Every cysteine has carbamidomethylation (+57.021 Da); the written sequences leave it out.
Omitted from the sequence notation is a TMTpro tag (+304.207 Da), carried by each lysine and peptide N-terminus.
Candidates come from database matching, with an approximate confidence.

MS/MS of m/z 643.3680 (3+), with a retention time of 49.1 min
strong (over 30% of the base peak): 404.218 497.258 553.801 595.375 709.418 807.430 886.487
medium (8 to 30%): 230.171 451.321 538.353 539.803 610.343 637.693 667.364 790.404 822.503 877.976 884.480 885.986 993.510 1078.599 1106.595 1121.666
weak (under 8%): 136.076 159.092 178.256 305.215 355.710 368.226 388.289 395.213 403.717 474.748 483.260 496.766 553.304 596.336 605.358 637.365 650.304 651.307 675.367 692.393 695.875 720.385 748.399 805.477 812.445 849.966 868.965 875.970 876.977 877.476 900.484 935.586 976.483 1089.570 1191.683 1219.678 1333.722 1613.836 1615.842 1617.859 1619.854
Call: RSGSDWILNGSK (prob. 99%)
Modified residues: only the fixed ones; Protein: Long-chain specific acyl-CoA dehydrogenase, mitochondrial (Acadl, P51174); Precursor neutral mass: 1927.082 Da; Order not shown by the fragments: R1-D5
Peak identities: 159.09 (imm. W), 305.22 (intact tag), 395.21 (b5-H2O++), 404.22 (b5++), 451.32 (y1), 497.26 (b6++), 538.35 (y2), 553.80 (b7++), 595.38 (y3), 610.34 (b8++), 637.37 (precursor-H2O+++), 637.69 (precursor-NH3+++), 667.36 (b9++), 695.88 (b10++), 709.42 (y4), 790.40 (b5-NH3), 805.48 (y5-NH3), 807.43 (b5), 822.50 (y5), 935.59 (y6), 976.48 (b6-NH3), 993.51 (b6), 1078.60 (a7), 1089.57 (b7-NH3), 1106.60 (b7), 1121.67 (y7), 1191.68 (a8), 1219.68 (b8), 1333.72 (b9)

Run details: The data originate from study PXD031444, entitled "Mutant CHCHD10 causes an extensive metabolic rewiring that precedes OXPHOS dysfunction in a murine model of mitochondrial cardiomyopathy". Taxonomy: Mus musculus. Sample details: material: heart. Digestion protease: trypsin. Note that the data were acquired on Orbitrap Fusion Lumos with HCD fragmentation.